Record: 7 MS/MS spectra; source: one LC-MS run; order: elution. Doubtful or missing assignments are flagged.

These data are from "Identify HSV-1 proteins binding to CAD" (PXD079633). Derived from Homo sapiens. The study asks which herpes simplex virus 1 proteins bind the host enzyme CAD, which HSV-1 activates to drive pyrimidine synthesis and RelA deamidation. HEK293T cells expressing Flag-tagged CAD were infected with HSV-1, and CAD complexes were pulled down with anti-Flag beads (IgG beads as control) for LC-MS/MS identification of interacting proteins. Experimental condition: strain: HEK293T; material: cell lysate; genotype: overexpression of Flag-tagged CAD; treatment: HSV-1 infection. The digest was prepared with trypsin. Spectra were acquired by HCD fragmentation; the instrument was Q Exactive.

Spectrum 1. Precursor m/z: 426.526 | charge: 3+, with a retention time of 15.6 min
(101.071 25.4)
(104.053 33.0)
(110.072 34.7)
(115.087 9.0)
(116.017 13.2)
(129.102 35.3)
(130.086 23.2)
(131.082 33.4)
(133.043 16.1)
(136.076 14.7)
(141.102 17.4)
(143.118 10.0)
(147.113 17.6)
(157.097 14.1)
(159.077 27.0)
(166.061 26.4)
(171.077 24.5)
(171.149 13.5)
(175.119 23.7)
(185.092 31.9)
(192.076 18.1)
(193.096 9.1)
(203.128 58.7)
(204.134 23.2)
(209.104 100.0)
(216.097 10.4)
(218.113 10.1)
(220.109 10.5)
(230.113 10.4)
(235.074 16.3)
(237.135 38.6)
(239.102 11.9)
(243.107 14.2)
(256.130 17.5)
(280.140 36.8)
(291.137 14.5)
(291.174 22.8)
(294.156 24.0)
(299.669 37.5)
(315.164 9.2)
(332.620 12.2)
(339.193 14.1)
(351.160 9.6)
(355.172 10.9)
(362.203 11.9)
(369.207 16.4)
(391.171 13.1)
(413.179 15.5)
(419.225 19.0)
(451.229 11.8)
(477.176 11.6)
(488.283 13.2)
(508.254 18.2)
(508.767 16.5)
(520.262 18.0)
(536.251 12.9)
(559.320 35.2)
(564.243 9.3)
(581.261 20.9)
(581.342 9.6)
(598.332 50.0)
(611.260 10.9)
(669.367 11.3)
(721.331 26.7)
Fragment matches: nothing assigned
Proposed sequence: no reliable match

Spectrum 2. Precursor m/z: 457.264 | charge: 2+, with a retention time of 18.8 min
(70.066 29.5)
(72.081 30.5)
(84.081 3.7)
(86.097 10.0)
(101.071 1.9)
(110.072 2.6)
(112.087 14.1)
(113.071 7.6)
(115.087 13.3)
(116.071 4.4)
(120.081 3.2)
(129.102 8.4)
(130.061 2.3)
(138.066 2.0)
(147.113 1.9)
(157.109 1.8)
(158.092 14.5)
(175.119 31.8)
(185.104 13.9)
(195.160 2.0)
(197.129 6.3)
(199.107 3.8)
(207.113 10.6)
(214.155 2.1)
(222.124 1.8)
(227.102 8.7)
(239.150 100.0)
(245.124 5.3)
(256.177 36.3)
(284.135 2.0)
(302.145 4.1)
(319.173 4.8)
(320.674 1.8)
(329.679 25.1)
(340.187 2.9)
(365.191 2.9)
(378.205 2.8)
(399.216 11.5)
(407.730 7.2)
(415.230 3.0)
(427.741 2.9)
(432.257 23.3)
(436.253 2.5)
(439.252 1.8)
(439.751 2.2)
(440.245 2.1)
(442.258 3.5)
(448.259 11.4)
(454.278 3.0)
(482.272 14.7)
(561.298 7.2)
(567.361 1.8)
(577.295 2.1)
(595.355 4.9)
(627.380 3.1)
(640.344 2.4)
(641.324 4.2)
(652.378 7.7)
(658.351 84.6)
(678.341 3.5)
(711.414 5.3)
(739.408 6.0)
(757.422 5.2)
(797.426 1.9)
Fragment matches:
| m/z | ion |
|---|---|
| 175.119 | y1 |
| 319.173 | y3 |
| 432.257 | y4 |
| 561.298 | y5 |
| 658.351 | y6 |
| 329.679 | y6 2+ |
| 407.730 | y7 2+ |
| 256.177 | b2 |
| 482.272 | b4 |
| 595.355 | b5 |
| 652.378 | b6 |
| 739.408 | b7 |
| 157.109 | y1-H2O |
| 158.092 | y1-NH3 |
| 245.124 | y2-NH3 |
| 302.145 | y3-NH3 |
| 415.230 | y4-NH3 |
| 640.344 | y6-H2O |
| 641.324 | y6-NH3 |
| 320.674 | y6-H2O 2+ |
| 797.426 | y7-NH3 |
| 399.216 | y7-NH3 2+ |
| 239.150 | b2-NH3 |
| 454.278 | a4 |
| 567.361 | a5 |
| 711.414 | a7 |
| 448.259 | prec-H2O 2+ |
| 199.107 | int PE-CO |
| 227.102 | int PE |
| 340.187 | int PEL |
| 70.066 | imm. P |
| 72.081 | imm. V |
| 86.097 | imm. L/I |
| 112.087 | imm. R-NH3 |
Proposed sequence: VRPELGSR
Conf.: almost certain
Calculated monoisotopic mass: 912.5141 Da
Intensity explained: 81%
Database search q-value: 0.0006
Protein: Multifunctional protein CAD (CAD, P27708)
Position in protein: 1660-1667
Taxon: Homo sapiens
Cleavage: one end was not made by the enzyme

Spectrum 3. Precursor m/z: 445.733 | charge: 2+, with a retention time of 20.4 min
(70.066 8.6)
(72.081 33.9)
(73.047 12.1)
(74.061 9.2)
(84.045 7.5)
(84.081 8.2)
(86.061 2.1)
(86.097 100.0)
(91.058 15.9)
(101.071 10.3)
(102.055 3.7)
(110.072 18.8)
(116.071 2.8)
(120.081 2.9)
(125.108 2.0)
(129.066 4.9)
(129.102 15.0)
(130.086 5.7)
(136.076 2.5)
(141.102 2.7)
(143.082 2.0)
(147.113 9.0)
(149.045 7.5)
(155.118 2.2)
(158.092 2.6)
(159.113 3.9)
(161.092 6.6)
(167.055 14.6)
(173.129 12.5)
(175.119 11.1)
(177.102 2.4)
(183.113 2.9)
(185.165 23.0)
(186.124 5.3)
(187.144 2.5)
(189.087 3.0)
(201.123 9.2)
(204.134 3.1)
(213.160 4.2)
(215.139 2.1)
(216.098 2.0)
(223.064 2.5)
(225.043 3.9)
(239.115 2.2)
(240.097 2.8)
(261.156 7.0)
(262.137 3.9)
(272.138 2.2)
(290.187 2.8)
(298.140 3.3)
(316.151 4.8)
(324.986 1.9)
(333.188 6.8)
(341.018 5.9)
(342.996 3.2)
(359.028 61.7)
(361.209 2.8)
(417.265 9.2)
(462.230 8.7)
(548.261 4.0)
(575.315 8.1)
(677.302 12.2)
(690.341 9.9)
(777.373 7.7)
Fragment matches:
| m/z | ion |
|---|---|
| 175.119 | y1 |
| 333.188 | y3 |
| 462.230 | y4 |
| 575.315 | y5 |
| 690.341 | y6 |
| 777.373 | y7 |
| 201.123 | b2 |
| 316.151 | b3 |
| 158.092 | y1-NH3 |
| 183.113 | b2-H2O |
| 298.140 | b3-H2O |
| 173.129 | a2 |
| 84.045 | imm. E-H2O |
| 86.097 | imm. L/I |
| 102.055 | imm. E |
Proposed sequence: LSDLESAR
Conf.: almost certain
Calculated monoisotopic mass: 889.4505 Da
Intensity explained: 34%
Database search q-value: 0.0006
Protein: Multifunctional protein CAD (CAD, P27708)
Position in protein: 1068-1075
Taxon: Homo sapiens
Cleavage: one end was not made by the enzyme

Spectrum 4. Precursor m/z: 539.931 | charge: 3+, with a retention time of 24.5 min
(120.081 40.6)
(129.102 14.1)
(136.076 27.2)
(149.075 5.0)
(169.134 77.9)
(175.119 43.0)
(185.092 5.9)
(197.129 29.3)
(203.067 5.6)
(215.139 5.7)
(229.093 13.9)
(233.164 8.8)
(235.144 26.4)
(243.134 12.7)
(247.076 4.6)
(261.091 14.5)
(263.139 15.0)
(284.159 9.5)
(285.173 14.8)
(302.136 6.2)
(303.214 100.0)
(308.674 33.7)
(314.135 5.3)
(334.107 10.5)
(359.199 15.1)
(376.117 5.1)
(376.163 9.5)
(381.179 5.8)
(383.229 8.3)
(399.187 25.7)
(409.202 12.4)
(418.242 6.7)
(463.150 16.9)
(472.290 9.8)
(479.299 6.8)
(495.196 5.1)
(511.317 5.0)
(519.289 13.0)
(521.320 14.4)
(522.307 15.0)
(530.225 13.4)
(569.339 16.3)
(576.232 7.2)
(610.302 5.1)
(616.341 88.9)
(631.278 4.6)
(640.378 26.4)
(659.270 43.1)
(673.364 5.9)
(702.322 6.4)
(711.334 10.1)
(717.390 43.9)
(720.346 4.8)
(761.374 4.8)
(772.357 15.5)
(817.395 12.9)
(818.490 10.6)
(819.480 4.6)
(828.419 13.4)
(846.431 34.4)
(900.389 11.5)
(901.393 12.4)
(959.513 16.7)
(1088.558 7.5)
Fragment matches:
| m/z | ion |
|---|---|
| 175.119 | y1 |
| 303.214 | y2 |
| 418.242 | y3 |
| 519.289 | y4 |
| 616.341 | y5 |
| 308.674 | y5 2+ |
| 717.390 | y6 |
| 359.199 | y6 2+ |
| 846.431 | y7 |
| 959.513 | y8 |
| 1088.558 | y9 |
| 610.302 | y10 2+ |
| 711.334 | y12 2+ |
| 197.129 | b2 |
| 284.159 | b3 |
| 399.187 | b4 |
| 530.225 | b5 |
| 659.270 | b6 |
| 772.357 | b7 |
| 901.393 | b8 |
| 828.419 | y7-H2O |
| 702.322 | y12-H2O 2+ |
| 381.179 | b4-H2O |
| 169.134 | a2 |
| 631.278 | a6 |
| 203.067 | int SD |
| 215.139 | int EL-CO |
| 243.134 | int EL |
| 247.076 | int DM |
| 261.091 | int ME |
| 302.136 | int VSD |
| 314.135 | int PTD |
| 334.107 | int SDM |
| 376.117 | int DME |
| 463.150 | int SDME |
Proposed sequence: PVSDMELETPTDKR
Conf.: almost certain
Calculated monoisotopic mass: 1616.7716 Da
Intensity explained: 68%
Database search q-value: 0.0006
Protein: Multifunctional protein CAD (CAD, P27708)
Position in protein: 796-809
Taxon: Homo sapiens

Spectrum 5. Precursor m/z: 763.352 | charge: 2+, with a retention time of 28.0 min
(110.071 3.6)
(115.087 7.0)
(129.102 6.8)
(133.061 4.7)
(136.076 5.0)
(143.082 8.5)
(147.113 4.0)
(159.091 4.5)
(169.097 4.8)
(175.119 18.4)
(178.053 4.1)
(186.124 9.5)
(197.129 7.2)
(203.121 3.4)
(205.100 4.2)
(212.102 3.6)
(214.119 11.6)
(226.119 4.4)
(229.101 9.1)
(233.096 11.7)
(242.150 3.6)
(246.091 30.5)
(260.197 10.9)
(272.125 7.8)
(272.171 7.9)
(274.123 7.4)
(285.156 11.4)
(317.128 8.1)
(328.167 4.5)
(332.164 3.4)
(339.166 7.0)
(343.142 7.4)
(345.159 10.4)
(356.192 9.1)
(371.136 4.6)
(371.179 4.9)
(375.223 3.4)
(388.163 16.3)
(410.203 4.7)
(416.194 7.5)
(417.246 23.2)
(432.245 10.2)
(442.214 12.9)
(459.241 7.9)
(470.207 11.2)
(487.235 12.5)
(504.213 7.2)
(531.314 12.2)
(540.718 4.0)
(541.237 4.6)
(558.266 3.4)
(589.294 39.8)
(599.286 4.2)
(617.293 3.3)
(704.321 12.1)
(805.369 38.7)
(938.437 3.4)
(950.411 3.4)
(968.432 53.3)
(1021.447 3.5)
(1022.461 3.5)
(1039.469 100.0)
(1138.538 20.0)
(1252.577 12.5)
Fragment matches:
| m/z | ion |
|---|---|
| 175.119 | y1 |
| 417.246 | y3 |
| 589.294 | y5 |
| 704.321 | y6 |
| 805.369 | y7 |
| 968.432 | y8 |
| 1039.469 | y9 |
| 1138.538 | y10 |
| 1252.577 | y11 |
| 143.082 | b2 |
| 274.123 | b3 |
| 388.163 | b4 |
| 487.235 | b5 |
| 558.266 | b6 |
| 371.136 | b4-NH3 |
| 470.207 | b5-NH3 |
| 115.087 | a2 |
| 459.241 | a5 |
| 186.124 | int NV-CO |
| 214.119 | int NV |
| 246.091 | int MN |
| 285.156 | int NVA |
| 317.128 | int AMN |
| 345.159 | int MNV |
| 416.194 | int AMNV |
| 136.076 | imm. Y |
Proposed sequence: AAMNVAYTDGDLER
Conf.: almost certain
Calculated monoisotopic mass: 1524.6879 Da
Intensity explained: 69%
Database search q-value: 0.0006
Protein: Multifunctional protein CAD (CAD, P27708)
Position in protein: 1096-1109
Taxon: Homo sapiens
Cleavage: one end was not made by the enzyme

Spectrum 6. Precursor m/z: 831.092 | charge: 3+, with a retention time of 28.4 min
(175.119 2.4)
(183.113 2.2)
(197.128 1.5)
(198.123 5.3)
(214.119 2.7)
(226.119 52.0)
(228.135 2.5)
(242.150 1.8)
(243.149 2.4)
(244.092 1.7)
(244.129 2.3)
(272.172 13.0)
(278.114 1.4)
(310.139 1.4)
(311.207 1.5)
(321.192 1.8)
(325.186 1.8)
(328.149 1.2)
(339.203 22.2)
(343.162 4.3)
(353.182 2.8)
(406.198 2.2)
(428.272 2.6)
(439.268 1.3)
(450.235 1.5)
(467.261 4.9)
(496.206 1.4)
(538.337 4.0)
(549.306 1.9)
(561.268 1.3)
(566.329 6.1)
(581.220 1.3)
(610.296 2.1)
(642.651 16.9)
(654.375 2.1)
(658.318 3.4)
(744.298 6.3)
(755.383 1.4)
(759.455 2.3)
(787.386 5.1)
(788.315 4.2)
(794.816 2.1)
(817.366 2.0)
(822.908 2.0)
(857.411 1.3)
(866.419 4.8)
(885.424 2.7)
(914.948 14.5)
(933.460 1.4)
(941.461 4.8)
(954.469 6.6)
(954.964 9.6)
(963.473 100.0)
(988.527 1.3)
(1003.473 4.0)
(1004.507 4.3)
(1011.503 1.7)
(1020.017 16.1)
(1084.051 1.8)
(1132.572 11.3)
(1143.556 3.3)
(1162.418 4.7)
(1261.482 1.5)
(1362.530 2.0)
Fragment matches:
| m/z | ion |
|---|---|
| 175.119 | y1 |
| 272.172 | y2 |
| 428.272 | y3 |
| 654.375 | y5 |
| 787.386 | y14 2+ |
| 822.908 | y15 2+ |
| 866.419 | y16 2+ |
| 914.948 | y17 2+ |
| 963.473 | y18 2+ |
| 1020.017 | y19 2+ |
| 1084.051 | y20 2+ |
| 1132.572 | y21 2+ |
| 755.383 | y21 3+ |
| 228.135 | b3 |
| 325.186 | b4 |
| 566.329 | b6 |
| 857.411 | y16-H2O 2+ |
| 954.469 | y18-H2O 2+ |
| 954.964 | y18-NH3 2+ |
| 1011.503 | y19-NH3 2+ |
| 549.306 | b6-NH3 |
| 538.337 | a6 |
| 197.128 | int VP |
| 198.123 | int PQ-CO |
| 226.119 | int PQ |
| 242.150 | int QL |
| 310.139 | int TPE-H2O |
| 328.149 | int TPE |
| 339.203 | int PQL |
| 353.182 | int PPSA |
| 450.235 | int PPSAP |
Proposed sequence: GAVPQLPPSAPATSEMTTTPERPR
Conf.: almost certain
Calculated monoisotopic mass: 2490.2537 Da
Intensity explained: 75%
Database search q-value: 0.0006
Protein: Multifunctional protein CAD (CAD, P27708)
Position in protein: 1815-1838
Taxon: Homo sapiens
Cleavage: one end was not made by the enzyme

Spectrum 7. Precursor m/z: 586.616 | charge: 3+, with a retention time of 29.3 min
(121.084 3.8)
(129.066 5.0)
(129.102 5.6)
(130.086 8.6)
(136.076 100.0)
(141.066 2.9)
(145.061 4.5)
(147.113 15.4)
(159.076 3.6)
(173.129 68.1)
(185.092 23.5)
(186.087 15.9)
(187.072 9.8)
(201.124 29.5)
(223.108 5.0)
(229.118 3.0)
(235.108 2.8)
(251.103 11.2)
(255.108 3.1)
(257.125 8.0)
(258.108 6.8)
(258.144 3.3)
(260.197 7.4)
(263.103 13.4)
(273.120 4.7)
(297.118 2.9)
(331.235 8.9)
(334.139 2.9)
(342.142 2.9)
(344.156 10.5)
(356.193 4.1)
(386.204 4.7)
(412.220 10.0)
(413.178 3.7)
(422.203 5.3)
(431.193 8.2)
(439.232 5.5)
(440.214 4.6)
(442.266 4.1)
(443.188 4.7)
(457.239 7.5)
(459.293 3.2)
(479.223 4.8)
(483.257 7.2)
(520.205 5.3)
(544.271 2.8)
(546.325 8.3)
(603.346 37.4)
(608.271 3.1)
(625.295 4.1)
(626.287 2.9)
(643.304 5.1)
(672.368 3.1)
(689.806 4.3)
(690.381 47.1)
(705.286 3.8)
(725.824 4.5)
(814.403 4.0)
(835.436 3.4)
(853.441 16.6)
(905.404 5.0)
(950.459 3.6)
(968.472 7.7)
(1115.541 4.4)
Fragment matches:
| m/z | ion |
|---|---|
| 147.113 | y1 |
| 260.197 | y2 |
| 331.235 | y3 |
| 459.293 | y4 |
| 546.325 | y5 |
| 603.346 | y6 |
| 690.381 | y7 |
| 853.441 | y8 |
| 968.472 | y9 |
| 1115.541 | y10 |
| 201.124 | b2 |
| 258.144 | b3 |
| 386.204 | b4 |
| 457.239 | b5 |
| 643.304 | b7 |
| 905.404 | b9 |
| 129.102 | y1-H2O |
| 130.086 | y1-NH3 |
| 442.266 | y4-NH3 |
| 672.368 | y7-H2O |
| 835.436 | y8-H2O |
| 950.459 | y9-H2O |
| 439.232 | b5-H2O |
| 440.214 | b5-NH3 |
| 625.295 | b7-H2O |
| 173.129 | a2 |
| 129.066 | int AG |
| 145.061 | int SG |
| 159.076 | int GE-CO |
| 186.087 | int GQ |
| 187.072 | int GE |
| 223.108 | int YS-CO |
| 235.108 | int FD-CO |
| 251.103 | int YS |
| 255.108 | int GSQ-H2O |
| 257.125 | int GQA |
| 258.108 | int AGE |
| 263.103 | int FD |
| 273.120 | int GSQ |
| 334.139 | int GEF |
| 344.156 | int GSQA |
| 136.076 | imm. Y |
Proposed sequence: SIGQAGEFDYSGSQAIK
Conf.: almost certain
Calculated monoisotopic mass: 1756.8268 Da
Intensity explained: 82%
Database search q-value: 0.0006
Protein: Multifunctional protein CAD (CAD, P27708)
Position in protein: 405-421
Taxon: Homo sapiens
Cleavage: one end was not made by the enzyme